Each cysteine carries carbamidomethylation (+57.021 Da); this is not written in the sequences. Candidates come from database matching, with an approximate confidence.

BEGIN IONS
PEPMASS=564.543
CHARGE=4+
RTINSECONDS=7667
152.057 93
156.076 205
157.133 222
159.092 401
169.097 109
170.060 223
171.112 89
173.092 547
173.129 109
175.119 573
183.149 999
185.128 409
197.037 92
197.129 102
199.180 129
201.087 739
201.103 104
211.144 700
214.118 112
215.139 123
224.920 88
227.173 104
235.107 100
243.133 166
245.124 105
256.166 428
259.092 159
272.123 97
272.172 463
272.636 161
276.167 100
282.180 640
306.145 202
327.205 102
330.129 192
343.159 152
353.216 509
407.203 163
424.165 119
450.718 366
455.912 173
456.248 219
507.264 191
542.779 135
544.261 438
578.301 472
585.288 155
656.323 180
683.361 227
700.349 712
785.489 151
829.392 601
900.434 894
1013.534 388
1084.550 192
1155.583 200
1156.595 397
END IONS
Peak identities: 175.119 -> y1 +R, 276.167 -> y2 +T, 407.203 -> y3 +M, 544.261 -> y4 +H, 272.636 -> y4++, 700.349 -> y6 +GV, 829.392 -> y7 +E, 900.434 -> y8 +A, 450.718 -> y8++, 1013.534 -> y9 +L, 507.264 -> y9++, 1084.550 -> y10 +A, 542.779 -> y10++, 1155.583 -> y11 +A, 578.301 -> y11++, 683.361 -> y13++ +PL, 455.912 -> y13+++, 201.087 -> b2 +AE, 330.129 -> b3 +E, 585.288 -> b6 +IAA, 656.323 -> b7 +A, 173.092 -> a2, 157.133 -> int IA-CO, 169.097 -> int AP, 183.149 -> int PL-CO, 185.128 -> int IA, 211.144 -> int PL, 214.118 -> int AAA, 215.139 -> int EI-CO, 235.107 -> int AY, 243.133 -> int EI, 256.166 -> int IAA, 259.092 -> int EE, 282.180 -> int APL, 306.145 -> int AAY, 327.205 -> int IAAA, 353.216 -> int APLA, 456.248 -> y13+++ iso1
Interpretation: AEEIAAAYAPLAALAEGVHMTR
P(correct): 0.99
Modifications: none
Monoisotopic mass: 2254.1416 Da
Backbone bonds with an ion: 15 of 21
Protein's organism: Ruegeria pomeroyi
Neutral mass: 2254.143 Da

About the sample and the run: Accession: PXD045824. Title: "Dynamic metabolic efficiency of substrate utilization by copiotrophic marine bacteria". The study covers Alteromonas macleodii and Ruegeria pomeroyi DSS-3. Recorded for this sample: strain: DSS-3; material: cells; medium: acetate. The sample was digested using trypsin. The experiment used Orbitrap Fusion as its mass spectrometer.